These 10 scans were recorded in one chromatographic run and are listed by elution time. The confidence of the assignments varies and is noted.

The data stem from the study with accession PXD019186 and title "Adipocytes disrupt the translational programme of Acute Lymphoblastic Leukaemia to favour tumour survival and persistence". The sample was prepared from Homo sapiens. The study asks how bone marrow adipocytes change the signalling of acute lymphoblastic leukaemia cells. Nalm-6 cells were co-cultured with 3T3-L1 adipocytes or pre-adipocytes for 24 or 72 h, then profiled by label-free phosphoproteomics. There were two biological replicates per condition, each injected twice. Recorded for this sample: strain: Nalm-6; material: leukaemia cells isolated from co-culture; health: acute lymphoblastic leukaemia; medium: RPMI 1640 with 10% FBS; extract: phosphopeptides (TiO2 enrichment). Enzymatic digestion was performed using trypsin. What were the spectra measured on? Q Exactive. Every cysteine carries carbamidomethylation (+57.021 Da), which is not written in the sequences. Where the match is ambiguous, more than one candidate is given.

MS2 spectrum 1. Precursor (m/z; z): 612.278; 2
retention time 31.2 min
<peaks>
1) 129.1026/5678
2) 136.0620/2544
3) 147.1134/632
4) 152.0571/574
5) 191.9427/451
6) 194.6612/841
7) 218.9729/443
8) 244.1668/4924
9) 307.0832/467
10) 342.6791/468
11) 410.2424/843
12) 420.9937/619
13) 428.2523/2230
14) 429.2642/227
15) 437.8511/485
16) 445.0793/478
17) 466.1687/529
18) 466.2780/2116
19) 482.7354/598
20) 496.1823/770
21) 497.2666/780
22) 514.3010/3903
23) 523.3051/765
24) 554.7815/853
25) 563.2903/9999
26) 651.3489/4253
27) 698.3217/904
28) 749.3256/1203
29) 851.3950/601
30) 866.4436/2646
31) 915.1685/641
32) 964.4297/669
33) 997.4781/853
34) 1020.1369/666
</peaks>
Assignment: KMSQPGS(+79.97)PSPK
P(correct): 98%
Also possible: none
Elemental formula: C48H83N14O19PS; Source protein: Chromodomain-helicase-DNA-binding protein 4 (CHD4, Q14839)
Assignments:
- y1-H2O, 129.10
- y1, 147.11
- y2, 244.17
- y4-H2O, 410.24
- y4, 428.25
- prec-H3PO4²⁺, 563.29
- y7-H3PO4, 651.35
- y7, 749.33
- y9-H3PO4, 866.44
- y10-H3PO4, 997.48

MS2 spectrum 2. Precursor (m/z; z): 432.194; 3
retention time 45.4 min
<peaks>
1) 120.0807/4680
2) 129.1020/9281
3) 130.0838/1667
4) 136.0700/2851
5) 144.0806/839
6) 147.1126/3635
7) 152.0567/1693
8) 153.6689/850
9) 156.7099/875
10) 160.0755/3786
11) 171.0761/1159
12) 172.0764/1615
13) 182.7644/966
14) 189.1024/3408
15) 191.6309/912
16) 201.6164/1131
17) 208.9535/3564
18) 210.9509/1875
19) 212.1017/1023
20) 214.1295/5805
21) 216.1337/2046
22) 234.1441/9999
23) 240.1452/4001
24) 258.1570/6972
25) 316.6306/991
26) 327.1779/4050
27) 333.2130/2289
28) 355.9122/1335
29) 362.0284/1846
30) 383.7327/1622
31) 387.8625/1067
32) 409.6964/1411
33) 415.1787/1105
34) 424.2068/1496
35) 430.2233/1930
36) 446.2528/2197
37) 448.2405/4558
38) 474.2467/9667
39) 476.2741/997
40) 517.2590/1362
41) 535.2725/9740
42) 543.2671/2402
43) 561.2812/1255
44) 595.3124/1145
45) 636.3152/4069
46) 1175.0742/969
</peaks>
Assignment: RTS(+79.97)FSTSDVSK
P(correct): 90%
Also possible: RT(+79.97)SFSTSDVSK (5%); RTSFS(+79.97)TSDVSK (5%)
Too few site-determining ions to place the modification firmly.
Elemental formula: C50H84N15O23P; Source protein: Unconventional myosin-IXb (MYO9B, Q13459)
Assignments (first sequence):
- imm(F), 120.08
- y1-H2O, 129.10
- y1-NH3, 130.08
- y1, 147.11
- y2-H2O, 216.13
- y2, 234.14
- b2-H2O, 240.15
- b2, 258.16
- b3-H3PO4, 327.18
- y3, 333.21
- y4, 448.24
- b4-H3PO4, 474.25
- y5-H2O, 517.26
- y5, 535.27
- b5-H3PO4, 561.28
- y6, 636.32

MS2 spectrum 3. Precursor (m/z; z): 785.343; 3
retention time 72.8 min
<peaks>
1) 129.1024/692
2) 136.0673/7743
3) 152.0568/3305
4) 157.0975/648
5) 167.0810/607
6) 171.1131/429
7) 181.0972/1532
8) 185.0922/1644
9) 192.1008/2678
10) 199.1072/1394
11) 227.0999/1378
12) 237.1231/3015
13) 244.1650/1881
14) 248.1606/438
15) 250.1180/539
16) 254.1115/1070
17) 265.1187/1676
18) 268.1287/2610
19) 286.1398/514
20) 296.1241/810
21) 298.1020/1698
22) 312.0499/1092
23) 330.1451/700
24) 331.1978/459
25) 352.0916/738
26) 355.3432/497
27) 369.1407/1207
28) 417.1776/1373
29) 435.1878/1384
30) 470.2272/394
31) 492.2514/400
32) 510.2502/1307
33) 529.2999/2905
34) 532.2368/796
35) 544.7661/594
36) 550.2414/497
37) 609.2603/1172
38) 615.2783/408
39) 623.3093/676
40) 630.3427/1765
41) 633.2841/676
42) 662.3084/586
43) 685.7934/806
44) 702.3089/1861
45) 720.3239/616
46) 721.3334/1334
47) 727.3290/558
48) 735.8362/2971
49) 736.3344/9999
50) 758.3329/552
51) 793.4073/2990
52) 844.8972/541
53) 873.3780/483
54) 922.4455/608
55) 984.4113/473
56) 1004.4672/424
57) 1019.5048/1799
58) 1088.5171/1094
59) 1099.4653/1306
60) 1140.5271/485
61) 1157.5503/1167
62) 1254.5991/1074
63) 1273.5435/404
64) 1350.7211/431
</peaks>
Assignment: YTPTSPSYSPSS(+79.97)PEYTPTSPK
P(correct): 95%
Also possible: none
Elemental formula: C102H149N22O40P; Source protein: DNA-directed RNA polymerase II subunit RPB1 (POLR2A, P24928)
Assignments:
- y1-H2O, 129.10
- y3-H2O²⁺, 157.10
- a2, 237.12
- y2, 244.17
- b2, 265.12
- internal PTS-H2O, 268.13
- internal PTS, 286.14
- y3, 331.20
- internal PSS(+79.97), 352.09
- internal SPSY, 435.19
- internal PTSPS, 470.23
- y9²⁺, 510.25
- y5, 529.30
- b5-H2O, 532.24
- y10-H3PO4²⁺, 544.77
- b5, 550.24
- y6, 630.34
- internal PTSPSY, 633.28
- y12²⁺, 685.79
- y7, 793.41
- y8, 922.45
- b9, 984.41
- y9, 1019.50
- y10-H3PO4, 1088.52
- y11, 1273.54

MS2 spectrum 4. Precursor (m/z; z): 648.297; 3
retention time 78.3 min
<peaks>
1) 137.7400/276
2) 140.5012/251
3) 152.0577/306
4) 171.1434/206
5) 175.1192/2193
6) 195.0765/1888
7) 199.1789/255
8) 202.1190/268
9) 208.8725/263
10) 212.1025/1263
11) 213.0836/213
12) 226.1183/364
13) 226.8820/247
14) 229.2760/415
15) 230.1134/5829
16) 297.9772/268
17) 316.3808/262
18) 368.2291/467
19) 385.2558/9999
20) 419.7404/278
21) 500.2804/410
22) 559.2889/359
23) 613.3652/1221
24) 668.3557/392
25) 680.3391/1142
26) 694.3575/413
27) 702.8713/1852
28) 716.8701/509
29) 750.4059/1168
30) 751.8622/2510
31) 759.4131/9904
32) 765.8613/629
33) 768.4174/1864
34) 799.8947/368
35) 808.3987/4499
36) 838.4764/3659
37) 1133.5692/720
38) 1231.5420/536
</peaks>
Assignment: TQLS(+79.97)QGRSS(+79.97)PQLDPLR
P(correct): 85%
Also possible: TQLS(+79.97)QGRS(+79.97)SPQLDPLR (10%)
Too few site-determining ions to place the modification firmly.
Elemental formula: C74H129N25O32P2; Source protein: Protein LSM14 homolog A (LSM14A, Q8ND56)
Assignments (first sequence):
- y1, 175.12
- a2, 202.12
- b2-H2O, 212.10
- b2-NH3, 213.08
- internal PQ, 226.12
- b2, 230.11
- y3-NH3, 368.23
- y3, 385.26
- y7²⁺, 419.74
- y4, 500.28
- y5, 613.37
- y12-H3PO4²⁺, 668.36
- y13-H3PO4²⁺, 751.86
- y14-H3PO4²⁺, 808.40
- y7, 838.48

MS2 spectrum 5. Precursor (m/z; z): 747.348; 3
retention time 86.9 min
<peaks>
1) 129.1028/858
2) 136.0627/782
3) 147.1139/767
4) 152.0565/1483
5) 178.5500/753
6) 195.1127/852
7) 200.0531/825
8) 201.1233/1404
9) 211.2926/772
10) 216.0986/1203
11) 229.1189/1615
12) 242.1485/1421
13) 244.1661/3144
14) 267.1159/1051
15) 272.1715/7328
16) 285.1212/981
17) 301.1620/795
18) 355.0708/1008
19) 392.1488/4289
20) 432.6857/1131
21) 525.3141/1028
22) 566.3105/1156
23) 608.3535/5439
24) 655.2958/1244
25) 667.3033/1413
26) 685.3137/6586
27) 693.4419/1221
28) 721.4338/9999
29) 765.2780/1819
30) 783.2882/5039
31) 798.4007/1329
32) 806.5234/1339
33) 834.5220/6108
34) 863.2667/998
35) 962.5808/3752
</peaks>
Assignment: GSRPPLILQSQS(+79.97)LPCSS(+79.97)PR
P(correct): 65%
Also possible: GSRPPLILQS(+79.97)QSLPCSS(+79.97)PR (25%); GSRPPLILQSQS(+79.97)LPCS(+79.97)SPR (5%)
Too few site-determining ions to place the modification firmly.
Source protein: Nipped-B-like protein (NIPBL, Q6KC79)
Assignments (first sequence):
- internal PP, 195.11
- internal QS, 216.10
- internal LQ, 242.15
- y2, 272.17
- b3, 301.16
- y6²⁺, 392.15
- b10²⁺, 525.31
- b6, 608.35
- y6-H3PO4, 685.31
- a7, 693.44
- b7, 721.43
- y6-H2O, 765.28
- y6, 783.29
- y7-H3PO4, 798.40
- a8, 806.52
- b8, 834.52
- b9, 962.58

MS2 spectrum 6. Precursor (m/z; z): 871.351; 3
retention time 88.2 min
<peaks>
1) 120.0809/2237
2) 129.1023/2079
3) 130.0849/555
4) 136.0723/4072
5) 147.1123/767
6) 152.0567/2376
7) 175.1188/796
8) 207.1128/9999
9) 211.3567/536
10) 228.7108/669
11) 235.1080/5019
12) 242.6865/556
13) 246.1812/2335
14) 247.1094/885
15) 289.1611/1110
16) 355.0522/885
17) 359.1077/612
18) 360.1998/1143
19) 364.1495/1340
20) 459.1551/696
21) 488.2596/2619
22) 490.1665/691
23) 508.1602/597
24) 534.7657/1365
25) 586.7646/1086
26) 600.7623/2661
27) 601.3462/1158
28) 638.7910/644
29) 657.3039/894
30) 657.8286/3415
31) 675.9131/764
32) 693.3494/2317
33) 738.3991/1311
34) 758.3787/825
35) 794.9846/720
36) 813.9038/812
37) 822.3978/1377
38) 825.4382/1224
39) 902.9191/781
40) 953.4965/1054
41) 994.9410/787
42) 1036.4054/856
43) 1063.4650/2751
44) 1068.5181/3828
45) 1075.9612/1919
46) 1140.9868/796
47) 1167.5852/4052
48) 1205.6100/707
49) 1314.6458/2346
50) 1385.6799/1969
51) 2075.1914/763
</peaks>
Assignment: SFEYS(+79.97)DCEEAFVDQSHLQANR
P(correct): 98%
Also possible: none
Elemental formula: C107H155N30O43PS; Source protein: Zinc finger protein 121 (ZNF121, P58317)
Assignments:
- imm(F), 120.08
- y1, 175.12
- a2, 207.11
- b2, 235.11
- y2, 289.16
- y3, 360.20
- b3, 364.15
- y4, 488.26
- y9²⁺, 534.77
- y5, 601.35
- y11²⁺, 657.83
- y12²⁺, 693.35
- y6, 738.40
- y14²⁺, 822.40
- y7, 825.44
- y8, 953.50
- y9, 1068.52
- y18-H3PO4²⁺, 1075.96
- y10, 1167.59
- y11, 1314.65
- y12, 1385.68

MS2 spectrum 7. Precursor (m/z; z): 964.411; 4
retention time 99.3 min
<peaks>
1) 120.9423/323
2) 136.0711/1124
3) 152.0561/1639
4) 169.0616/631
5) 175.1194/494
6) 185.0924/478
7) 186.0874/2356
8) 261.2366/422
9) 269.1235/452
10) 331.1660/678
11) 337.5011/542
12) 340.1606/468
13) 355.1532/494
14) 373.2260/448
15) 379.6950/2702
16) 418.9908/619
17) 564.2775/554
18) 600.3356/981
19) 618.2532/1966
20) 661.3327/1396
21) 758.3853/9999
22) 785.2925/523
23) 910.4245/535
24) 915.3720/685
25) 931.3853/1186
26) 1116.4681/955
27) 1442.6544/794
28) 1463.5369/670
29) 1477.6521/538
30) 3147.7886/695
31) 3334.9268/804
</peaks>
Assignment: GQPGNAYDGAGQPS(+79.97)AAYLSMSQGAVANANST(+79.97)PPPYER
P(correct): 10%
Also possible: GQPGNAYDGAGQPSAAYLS(+79.97)MSQGAVANANST(+79.97)PPPYER (10%); GQPGNAYDGAGQPSAAYLSMSQGAVANANS(+79.97)T(+79.97)PPPYER (10%); GQPGNAYDGAGQPSAAYLSMS(+79.97)QGAVANANST(+79.97)PPPYER (5%)
Too few site-determining ions to place the modification firmly.
Assignments (first sequence):
- b2-NH3, 169.06
- y1, 175.12
- b2, 186.09
- internal PGN, 269.12
- y5²⁺, 331.17
- b4, 340.16
- y6²⁺, 379.70
- y4, 564.28
- internal PGNAYD, 618.25
- y5, 661.33
- y6, 758.39
- b10, 931.39
- b12, 1116.47
- y13-H2O, 1477.65

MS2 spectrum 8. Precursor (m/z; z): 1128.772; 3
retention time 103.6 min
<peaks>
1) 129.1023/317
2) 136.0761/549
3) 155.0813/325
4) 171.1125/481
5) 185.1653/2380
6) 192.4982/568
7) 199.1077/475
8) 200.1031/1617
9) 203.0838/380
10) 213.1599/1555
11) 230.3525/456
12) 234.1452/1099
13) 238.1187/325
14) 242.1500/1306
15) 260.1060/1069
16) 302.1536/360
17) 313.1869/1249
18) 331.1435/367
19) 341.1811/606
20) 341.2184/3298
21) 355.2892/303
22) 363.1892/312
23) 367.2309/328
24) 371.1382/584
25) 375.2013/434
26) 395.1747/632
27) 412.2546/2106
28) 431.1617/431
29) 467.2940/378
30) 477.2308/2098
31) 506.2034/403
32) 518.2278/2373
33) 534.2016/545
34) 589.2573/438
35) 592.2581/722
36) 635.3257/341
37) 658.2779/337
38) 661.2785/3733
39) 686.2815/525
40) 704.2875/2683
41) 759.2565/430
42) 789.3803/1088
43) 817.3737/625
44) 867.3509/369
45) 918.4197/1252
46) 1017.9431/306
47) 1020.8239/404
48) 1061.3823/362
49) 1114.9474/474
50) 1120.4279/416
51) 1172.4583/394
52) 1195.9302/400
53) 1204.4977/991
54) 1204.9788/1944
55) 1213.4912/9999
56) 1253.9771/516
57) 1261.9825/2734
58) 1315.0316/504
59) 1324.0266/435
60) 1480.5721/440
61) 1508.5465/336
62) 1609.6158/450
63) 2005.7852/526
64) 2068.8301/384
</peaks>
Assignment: VLQAMGYPTGFDADIECMS(+79.97)SDEKS(+79.97)DNESK
P(correct): 45%
Also possible: VLQAMGYPTGFDADIECMSS(+79.97)DEKS(+79.97)DNESK (30%); VLQAMGY(+79.97)PTGFDADIECMSSDEKS(+79.97)DNESK (10%)
Too few site-determining ions to place the modification firmly.
Source protein: Spermatid perinuclear RNA-binding protein (STRBP, Q96SI9)
Assignments (first sequence):
- y1-H2O, 129.10
- imm(Y), 136.08
- a2, 185.17
- b2, 213.16
- y2, 234.15
- internal AMG, 260.11
- internal LQA, 313.19
- y6-H3PO4²⁺, 331.14
- b3, 341.22
- y3, 363.19
- b4, 412.25
- y4, 477.23
- internal PTGFD, 518.23
- internal IECM, 534.20
- y5, 592.26
- y6-H3PO4, 661.28
- y6, 759.26
- y7-H3PO4, 789.38
- y8-H3PO4, 918.42
- y18-H3PO4²⁺, 1061.38

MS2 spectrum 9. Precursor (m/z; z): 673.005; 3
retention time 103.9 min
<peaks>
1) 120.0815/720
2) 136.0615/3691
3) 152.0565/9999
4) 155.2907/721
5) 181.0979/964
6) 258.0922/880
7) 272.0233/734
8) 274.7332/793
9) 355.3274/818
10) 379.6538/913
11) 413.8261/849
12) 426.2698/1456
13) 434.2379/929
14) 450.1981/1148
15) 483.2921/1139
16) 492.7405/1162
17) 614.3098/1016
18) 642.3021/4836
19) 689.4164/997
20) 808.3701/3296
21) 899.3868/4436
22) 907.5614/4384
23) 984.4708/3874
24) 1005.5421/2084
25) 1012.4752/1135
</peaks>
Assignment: DRCPLPCIPTLIGT(+79.97)PVK
P(correct): 90%
Also possible: none
Elemental formula: C85H146N23O27PS2; Source protein: Rac GTPase-activating protein 1 (RACGAP1, Q9H0H5)
Assignments:
- y4-H3PO4, 426.27
- b7²⁺, 450.20
- y5-H3PO4, 483.29
- a5, 614.31
- b5, 642.30
- b7, 899.39
- y9-H3PO4, 907.56
- y9, 1005.54
- b8, 1012.48

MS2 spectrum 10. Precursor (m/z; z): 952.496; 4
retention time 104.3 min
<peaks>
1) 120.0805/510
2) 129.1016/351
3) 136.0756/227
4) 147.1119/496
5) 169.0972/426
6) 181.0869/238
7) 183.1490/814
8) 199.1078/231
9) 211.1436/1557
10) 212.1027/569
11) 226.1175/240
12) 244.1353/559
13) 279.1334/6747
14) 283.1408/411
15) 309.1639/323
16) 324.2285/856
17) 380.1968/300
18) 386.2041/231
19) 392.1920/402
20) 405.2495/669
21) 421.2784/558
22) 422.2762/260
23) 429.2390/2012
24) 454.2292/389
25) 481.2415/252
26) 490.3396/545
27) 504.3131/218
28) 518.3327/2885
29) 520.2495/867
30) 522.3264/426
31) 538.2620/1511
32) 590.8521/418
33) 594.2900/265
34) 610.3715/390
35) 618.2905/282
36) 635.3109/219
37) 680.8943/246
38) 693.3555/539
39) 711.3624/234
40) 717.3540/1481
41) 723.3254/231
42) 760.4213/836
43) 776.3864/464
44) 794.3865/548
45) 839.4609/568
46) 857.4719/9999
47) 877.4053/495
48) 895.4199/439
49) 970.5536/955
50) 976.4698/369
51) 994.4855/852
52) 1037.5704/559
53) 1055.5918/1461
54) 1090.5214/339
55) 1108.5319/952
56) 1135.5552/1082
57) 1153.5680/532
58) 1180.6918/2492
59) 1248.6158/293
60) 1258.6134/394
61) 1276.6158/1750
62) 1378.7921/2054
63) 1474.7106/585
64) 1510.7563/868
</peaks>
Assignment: AS(+79.97)PATQPPPLLPPSATGPDATVGGPAPTPLLPPSATASVK
P(correct): 35%
Also possible: ASPAT(+79.97)QPPPLLPPSATGPDATVGGPAPTPLLPPSATASVK (20%)
Too few site-determining ions to place the modification firmly.
Assignments (first sequence):
- y1-H2O, 129.10
- y1, 147.11
- internal PA, 169.10
- internal PL-CO, 183.15
- internal PT, 199.11
- internal PL, 211.14
- internal GGP, 212.10
- internal QP, 226.12
- internal GGPA, 283.14
- internal PLL, 324.23
- internal PPPL, 405.25
- internal PPLL, 421.28
- y9²⁺, 429.24
- internal PPSAT, 454.23
- internal PPPLL, 518.33
- internal PTPLL, 522.33
- b6-H3PO4, 538.26
- y12²⁺, 590.85
- b7-H3PO4, 635.31
- y14-H2O²⁺, 680.89
- y8, 760.42
- y9-H2O, 839.46
- y9, 857.47
- y10, 970.55
- b11-H3PO4, 1055.59
- b11-H2O, 1135.56
- b11, 1153.57
- y12, 1180.69
- y14, 1378.79